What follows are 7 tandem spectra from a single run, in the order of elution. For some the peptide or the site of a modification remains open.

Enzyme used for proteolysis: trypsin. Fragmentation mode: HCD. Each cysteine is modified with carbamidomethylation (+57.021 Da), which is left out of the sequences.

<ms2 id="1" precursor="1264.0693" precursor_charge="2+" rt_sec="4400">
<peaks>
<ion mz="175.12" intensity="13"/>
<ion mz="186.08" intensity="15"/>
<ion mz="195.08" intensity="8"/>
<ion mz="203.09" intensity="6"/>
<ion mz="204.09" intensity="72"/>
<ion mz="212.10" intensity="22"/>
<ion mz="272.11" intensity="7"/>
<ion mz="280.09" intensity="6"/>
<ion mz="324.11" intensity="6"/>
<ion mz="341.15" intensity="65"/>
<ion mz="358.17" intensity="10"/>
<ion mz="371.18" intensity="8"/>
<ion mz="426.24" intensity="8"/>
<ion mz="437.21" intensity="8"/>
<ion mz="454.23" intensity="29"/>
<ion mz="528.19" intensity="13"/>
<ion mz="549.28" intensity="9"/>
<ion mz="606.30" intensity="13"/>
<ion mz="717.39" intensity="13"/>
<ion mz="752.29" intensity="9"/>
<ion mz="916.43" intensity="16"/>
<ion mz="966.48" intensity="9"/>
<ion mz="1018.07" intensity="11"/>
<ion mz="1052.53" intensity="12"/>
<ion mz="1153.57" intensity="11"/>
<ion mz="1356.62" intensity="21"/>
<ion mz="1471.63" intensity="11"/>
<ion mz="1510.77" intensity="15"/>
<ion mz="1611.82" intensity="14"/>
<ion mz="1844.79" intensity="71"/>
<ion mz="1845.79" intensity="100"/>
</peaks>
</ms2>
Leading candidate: EVPNELPYNDYFEYFGPNYR at M+1
Conf.: 85%
Identified fragments:
  175.12 y1
  549.28 y4
  606.30 y5
  916.43 y7
  1844.79 y14
  1845.79 y14 M+1

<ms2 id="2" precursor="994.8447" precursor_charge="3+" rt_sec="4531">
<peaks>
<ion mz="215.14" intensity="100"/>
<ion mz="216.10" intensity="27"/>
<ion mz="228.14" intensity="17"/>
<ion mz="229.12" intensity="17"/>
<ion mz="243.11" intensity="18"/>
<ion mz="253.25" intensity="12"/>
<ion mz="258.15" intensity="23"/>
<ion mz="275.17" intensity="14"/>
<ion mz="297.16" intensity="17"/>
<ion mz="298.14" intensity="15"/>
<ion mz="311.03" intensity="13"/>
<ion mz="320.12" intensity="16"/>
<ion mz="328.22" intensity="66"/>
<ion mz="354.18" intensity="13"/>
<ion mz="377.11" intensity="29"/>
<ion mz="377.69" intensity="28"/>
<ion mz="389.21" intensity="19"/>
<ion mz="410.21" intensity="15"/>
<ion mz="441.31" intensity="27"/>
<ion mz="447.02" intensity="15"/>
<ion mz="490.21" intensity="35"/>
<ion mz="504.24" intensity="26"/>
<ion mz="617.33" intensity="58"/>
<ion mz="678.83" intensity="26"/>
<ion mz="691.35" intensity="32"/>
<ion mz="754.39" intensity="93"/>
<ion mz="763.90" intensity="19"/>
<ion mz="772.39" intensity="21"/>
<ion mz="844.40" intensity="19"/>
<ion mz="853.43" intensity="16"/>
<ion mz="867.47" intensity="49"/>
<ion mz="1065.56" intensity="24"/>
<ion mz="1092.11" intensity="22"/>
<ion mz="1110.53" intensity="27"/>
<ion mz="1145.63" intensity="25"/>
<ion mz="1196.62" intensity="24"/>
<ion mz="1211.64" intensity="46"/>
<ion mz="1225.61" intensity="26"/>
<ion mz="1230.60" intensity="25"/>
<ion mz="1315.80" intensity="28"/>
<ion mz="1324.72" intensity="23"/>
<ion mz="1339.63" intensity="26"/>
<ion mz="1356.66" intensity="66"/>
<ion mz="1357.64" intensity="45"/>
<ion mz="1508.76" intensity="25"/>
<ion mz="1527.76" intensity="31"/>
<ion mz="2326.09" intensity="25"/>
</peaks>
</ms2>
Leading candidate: TLLIVSHDQGFLDSVCTDIIHLDNQK at M+1
Conf.: 99%
Identified fragments:
  215.14 b2
  229.12 int LD
  243.11 int NQ
  258.15 y2-NH3
  275.17 y2
  328.22 b3
  377.11 int CTD
  377.69 y6^2
  389.21 y3
  441.31 b4
  504.24 y4
  617.33 y5
  678.83 y11^2
  754.39 y6
  763.90 b14^2
  867.47 y7
  1196.62 y10
  1211.64 b11
  1324.72 b12
  1339.63 y11-NH3
  1356.66 y11
  1508.76 b14-H2O

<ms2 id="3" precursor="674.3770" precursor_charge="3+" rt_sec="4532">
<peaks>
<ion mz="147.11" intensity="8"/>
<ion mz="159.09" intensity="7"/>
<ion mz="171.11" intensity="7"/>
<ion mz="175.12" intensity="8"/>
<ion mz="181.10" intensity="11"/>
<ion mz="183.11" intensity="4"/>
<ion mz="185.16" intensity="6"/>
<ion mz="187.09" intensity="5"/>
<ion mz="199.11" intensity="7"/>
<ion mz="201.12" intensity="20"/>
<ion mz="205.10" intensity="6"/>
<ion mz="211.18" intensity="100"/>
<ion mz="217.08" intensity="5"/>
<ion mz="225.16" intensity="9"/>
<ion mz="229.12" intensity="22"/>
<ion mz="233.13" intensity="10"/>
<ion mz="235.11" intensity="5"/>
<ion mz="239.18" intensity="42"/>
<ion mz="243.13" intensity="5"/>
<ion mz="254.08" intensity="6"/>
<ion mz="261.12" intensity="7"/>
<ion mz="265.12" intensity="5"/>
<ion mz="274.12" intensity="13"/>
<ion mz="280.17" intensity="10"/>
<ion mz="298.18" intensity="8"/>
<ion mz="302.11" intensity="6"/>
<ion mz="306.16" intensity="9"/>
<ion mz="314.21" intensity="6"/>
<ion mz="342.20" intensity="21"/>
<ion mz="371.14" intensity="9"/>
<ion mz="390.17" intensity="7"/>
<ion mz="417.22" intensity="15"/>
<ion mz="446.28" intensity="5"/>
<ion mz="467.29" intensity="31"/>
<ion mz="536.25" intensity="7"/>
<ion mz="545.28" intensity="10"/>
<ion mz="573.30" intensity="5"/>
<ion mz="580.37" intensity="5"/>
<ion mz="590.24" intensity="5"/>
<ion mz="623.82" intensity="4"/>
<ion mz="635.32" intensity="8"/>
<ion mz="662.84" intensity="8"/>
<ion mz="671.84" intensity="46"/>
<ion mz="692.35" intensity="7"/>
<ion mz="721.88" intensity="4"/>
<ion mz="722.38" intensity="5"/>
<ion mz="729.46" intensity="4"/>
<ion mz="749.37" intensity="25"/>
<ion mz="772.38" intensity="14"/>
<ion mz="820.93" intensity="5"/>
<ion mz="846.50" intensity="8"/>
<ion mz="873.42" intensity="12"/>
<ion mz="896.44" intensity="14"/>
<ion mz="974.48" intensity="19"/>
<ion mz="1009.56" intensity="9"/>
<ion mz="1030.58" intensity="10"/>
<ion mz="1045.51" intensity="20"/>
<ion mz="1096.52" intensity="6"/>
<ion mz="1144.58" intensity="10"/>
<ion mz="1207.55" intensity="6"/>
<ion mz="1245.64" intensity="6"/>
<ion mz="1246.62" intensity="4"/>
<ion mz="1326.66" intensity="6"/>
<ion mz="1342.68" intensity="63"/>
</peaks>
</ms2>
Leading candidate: [+26.0157]-LVLDIVPTVATTHVTEMR
Conf.: 85%
Identified fragments:
  171.11 int VA
  175.12 y1
  181.10 int PT-H2O
  183.11 int TV-H2O
  199.11 int PT
  201.12 int TV
  211.18 a2
  229.12 int LD
  239.18 b2
  280.17 int VPT-H2O
  298.18 int VPT
  306.16 y2
  342.20 int LDI
  467.29 b4
  536.25 y4
  580.37 b5
  635.32 y5
  662.84 y12-H2O^2
  671.84 y12^2
  772.38 y6
  873.42 y7
  974.48 y8
  1045.51 y9
  1144.58 y10
  1245.64 y11
  1342.68 y12

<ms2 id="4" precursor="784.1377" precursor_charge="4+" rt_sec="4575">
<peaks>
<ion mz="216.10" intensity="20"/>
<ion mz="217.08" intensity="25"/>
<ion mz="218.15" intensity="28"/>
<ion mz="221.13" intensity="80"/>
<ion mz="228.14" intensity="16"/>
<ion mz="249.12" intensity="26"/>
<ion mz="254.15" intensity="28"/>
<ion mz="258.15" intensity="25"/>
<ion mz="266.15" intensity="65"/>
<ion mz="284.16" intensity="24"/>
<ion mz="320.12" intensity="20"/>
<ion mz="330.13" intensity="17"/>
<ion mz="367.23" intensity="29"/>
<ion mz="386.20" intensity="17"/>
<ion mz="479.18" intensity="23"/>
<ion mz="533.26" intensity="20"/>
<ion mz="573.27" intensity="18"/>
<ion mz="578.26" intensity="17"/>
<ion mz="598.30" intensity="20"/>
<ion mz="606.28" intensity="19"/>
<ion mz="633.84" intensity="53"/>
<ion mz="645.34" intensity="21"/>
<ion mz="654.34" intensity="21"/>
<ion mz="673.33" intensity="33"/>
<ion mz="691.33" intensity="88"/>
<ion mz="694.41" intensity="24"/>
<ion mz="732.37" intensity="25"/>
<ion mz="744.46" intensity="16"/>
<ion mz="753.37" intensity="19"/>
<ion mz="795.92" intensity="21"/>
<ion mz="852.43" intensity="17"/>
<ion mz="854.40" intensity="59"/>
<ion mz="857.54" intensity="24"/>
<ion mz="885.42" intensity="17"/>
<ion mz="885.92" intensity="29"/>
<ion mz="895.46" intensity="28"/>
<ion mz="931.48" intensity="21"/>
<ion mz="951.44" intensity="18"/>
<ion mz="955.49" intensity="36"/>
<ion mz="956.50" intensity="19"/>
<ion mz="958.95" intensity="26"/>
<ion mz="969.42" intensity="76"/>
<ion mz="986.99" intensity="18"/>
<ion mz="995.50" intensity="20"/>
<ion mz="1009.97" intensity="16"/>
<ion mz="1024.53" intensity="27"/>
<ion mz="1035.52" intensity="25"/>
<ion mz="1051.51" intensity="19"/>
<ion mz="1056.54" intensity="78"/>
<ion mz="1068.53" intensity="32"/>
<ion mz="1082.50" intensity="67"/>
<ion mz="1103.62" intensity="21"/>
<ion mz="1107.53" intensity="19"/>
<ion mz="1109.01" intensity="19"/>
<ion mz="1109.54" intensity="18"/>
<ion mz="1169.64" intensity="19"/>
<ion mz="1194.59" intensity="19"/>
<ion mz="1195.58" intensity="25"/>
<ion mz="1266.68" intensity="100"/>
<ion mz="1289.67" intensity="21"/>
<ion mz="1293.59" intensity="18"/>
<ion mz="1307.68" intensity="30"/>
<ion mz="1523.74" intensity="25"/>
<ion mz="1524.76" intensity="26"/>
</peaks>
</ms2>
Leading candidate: TDPSVSAMVGIHNTLPVSMIIDYGTEEQK at M+1
Conf.: 85%
Alternative assignments: TDPSVSAMVGIHN[+0.9840]TLPVSMIIDYGTEEQK (prob. 5%)
Identified fragments (top candidate):
  217.08 b2
  258.15 y2-NH3
  266.15 int PSV-H2O
  284.16 int PSV
  386.20 y3-H2O
  533.26 y4
  573.27 int PSVSAM
  691.33 y6
  969.42 y8
  1082.50 y9
  1195.58 b12

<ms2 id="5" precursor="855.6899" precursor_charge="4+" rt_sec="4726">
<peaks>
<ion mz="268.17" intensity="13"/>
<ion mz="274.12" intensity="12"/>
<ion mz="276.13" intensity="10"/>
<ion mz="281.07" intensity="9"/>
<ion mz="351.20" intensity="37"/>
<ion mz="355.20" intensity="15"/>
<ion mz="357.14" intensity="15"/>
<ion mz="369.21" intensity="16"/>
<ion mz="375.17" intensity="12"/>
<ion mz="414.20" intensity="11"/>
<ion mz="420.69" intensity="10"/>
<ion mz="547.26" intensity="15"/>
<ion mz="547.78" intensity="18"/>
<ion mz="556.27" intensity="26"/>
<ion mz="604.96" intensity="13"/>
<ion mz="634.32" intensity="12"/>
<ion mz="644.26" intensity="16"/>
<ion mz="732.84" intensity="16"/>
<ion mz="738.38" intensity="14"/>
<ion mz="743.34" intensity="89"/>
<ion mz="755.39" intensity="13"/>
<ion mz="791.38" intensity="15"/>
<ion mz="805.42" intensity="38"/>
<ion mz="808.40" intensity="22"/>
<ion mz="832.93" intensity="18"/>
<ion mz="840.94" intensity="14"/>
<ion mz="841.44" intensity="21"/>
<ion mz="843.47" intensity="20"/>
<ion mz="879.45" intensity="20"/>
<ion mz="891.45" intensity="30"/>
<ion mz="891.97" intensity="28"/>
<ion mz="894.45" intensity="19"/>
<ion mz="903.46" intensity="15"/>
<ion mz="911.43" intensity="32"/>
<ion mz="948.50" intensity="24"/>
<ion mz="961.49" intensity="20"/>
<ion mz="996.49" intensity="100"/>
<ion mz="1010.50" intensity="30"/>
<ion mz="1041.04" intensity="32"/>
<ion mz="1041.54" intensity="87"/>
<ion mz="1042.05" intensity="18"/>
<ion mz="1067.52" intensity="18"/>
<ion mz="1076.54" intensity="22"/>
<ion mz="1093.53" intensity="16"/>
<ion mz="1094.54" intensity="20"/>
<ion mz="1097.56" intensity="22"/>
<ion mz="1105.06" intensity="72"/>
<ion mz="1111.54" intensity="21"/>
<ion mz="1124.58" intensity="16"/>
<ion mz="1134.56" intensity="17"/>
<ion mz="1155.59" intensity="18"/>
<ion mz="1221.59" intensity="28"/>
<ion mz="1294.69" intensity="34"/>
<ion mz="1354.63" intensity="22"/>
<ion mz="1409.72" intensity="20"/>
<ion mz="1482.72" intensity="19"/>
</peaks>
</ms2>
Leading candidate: TPSGDWVPAVTVGAGELTATVDGLKPGQTYQFR at M+1
Conf.: 85%
Identified fragments:
  268.17 int VPA
  276.13 int QF
  357.14 int PSGD
  369.21 int PAVT
  644.26 b6
  743.34 b7
  805.42 y14^2
  840.94 y15^2
  841.44 y15^2 M+1
  891.45 y16^2
  911.43 b9
  996.49 y8
  1010.50 b10
  1041.04 y19^2
  1041.54 y19^2 M+1
  1076.54 y20^2
  1093.53 b11-H2O
  1094.54 b11-H2O M+1
  1105.06 y21^2
  1111.54 b11
  1124.58 y9
  1294.69 y11
  1409.72 y12

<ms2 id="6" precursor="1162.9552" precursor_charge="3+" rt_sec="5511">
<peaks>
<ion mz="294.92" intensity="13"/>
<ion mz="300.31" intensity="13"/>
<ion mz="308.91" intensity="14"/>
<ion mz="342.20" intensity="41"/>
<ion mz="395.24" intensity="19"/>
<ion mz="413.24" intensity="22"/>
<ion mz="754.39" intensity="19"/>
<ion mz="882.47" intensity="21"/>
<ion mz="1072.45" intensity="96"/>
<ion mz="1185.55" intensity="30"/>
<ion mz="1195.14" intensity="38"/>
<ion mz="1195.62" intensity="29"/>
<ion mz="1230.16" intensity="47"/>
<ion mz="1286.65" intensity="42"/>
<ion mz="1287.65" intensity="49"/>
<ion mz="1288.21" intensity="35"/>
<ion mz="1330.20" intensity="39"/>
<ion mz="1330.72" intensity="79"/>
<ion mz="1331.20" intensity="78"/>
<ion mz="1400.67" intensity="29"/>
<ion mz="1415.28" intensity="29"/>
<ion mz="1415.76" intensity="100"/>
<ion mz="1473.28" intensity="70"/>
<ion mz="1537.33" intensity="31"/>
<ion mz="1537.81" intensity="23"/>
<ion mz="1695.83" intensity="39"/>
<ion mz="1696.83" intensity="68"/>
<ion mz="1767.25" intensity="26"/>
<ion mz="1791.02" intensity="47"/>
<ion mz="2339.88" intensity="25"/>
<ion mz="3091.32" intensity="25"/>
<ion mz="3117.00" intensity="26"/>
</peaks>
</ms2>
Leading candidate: IDLAQDGLSIAN[+0.9840]VRPLIPQALTIGGEYICSMR at M+1
Conf.: 70%
Alternative assignments: IDLAQDGLSIANVRPLIPQALTIGGEYICSMR at M+2 (prob. 20%)
Identified fragments (top candidate):
  342.20 b3
  395.24 b4-H2O
  413.24 b4
  1072.45 y9
  1185.55 y10
  1195.14 y21^2
  1330.72 y24^2
  1415.76 y26^2
  1473.28 y27^2
  1537.33 y28^2
  1695.83 y15
  1696.83 y15 M+1
  1791.02 b17

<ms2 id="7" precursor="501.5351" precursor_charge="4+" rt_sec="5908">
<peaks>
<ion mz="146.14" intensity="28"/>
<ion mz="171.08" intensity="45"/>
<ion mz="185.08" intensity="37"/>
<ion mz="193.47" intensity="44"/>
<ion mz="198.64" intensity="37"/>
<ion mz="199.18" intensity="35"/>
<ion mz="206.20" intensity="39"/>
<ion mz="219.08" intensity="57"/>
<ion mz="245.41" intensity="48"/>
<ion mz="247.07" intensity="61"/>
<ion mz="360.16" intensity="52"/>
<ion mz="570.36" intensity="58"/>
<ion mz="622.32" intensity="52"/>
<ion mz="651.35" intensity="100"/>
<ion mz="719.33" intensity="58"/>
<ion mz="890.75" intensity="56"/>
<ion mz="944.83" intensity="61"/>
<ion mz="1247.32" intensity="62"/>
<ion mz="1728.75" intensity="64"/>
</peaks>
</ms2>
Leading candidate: DMIILPELVGGVIGIYNGK at M+2
Conf.: 60%
Identified fragments:
  219.08 a2
  247.07 b2
  360.16 b3
  651.35 y6